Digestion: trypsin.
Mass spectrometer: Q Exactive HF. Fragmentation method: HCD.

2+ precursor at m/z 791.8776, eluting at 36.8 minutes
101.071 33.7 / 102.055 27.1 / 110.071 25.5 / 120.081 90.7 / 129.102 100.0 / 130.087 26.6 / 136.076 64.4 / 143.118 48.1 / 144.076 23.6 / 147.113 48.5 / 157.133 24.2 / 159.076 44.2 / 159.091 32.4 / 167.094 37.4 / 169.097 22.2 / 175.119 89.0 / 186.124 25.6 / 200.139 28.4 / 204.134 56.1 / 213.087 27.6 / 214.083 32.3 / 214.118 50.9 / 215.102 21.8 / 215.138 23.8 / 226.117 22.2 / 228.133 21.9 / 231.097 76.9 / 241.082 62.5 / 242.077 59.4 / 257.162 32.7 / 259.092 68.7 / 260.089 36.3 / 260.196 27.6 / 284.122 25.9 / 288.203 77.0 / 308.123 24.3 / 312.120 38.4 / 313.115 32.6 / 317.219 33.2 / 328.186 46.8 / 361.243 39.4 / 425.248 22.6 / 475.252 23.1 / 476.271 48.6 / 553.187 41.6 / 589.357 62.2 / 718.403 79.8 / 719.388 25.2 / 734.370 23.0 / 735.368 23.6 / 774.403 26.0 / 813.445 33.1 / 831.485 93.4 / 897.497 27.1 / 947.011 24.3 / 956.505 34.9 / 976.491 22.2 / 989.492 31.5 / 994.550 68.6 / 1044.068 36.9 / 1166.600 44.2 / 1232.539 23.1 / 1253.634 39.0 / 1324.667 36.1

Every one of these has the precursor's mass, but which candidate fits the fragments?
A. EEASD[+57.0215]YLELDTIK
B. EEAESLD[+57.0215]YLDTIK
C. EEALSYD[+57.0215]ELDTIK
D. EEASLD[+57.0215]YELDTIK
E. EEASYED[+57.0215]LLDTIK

Candidate A. How many b and y ions match? 12 for A, 8 for B, 9 for C, 10 for D and 9 for E.

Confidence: 0.90
Peak identities: 147.113 y1 | 260.196 y2 | 361.243 y3 | 476.271 y4 | 589.357 y5 | 718.403 y6 | 831.485 y7 | 994.550 y8 | 1166.600 y9 | 1253.634 y10 | 1324.667 y11 | 259.092 b2 | 129.102 y1-H2O | 130.087 y1-NH3 | 241.082 b2-H2O | 312.120 b3-H2O | 102.055 a1 | 231.097 a2 | 136.076 imm(Y)